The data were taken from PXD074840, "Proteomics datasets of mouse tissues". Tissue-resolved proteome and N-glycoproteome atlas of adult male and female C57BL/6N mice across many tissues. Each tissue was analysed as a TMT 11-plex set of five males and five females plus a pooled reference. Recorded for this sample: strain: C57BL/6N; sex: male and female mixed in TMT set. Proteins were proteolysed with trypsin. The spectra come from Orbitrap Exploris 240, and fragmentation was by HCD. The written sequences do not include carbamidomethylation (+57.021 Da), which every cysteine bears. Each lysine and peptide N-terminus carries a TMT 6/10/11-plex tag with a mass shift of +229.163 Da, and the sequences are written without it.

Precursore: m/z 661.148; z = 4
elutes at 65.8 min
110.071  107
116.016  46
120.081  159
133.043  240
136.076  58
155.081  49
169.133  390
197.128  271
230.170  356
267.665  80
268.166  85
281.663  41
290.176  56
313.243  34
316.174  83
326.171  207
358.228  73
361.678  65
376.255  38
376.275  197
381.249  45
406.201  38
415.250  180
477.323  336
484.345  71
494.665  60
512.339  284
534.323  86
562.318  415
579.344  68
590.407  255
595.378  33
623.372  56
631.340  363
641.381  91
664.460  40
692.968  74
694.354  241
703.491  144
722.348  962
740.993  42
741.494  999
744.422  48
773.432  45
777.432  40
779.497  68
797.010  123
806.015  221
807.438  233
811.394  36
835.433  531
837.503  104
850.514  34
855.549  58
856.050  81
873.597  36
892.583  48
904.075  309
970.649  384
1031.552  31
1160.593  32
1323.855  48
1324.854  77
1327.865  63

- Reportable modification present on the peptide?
  None.

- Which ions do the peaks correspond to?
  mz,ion
376.28,y1
477.32,y2
590.41,y3
703.49,y4
873.60,y6
970.65,y7
664.46,y8++
692.97,y9++
741.49,y10++
494.67,y10+++
806.02,y11++
855.55,y12++
904.08,y13++
358.23,b1
415.25,b2
562.32,b3
722.35,b4
835.43,b5
1031.55,b7
1160.59,b8
797.01,y11-H2O++
534.32,a3
694.35,a4
807.44,a5
155.08,PG internal
169.13,PV-CO internal
197.13,PV internal
268.17,PGL internal
326.17,PVE internal
381.25,PGLL internal
512.34,PGK internal
595.38,PGLLLT internal
641.38,EPGK internal
779.50,PGKPGL internal
837.50,PVEPGK internal
120.08,Imm-F
133.04,Imm-C(cam)
230.17,intact tag
856.05,y12++ 13C

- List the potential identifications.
  QGFCIPVEPGKPGLLLTK - almost certain, 99%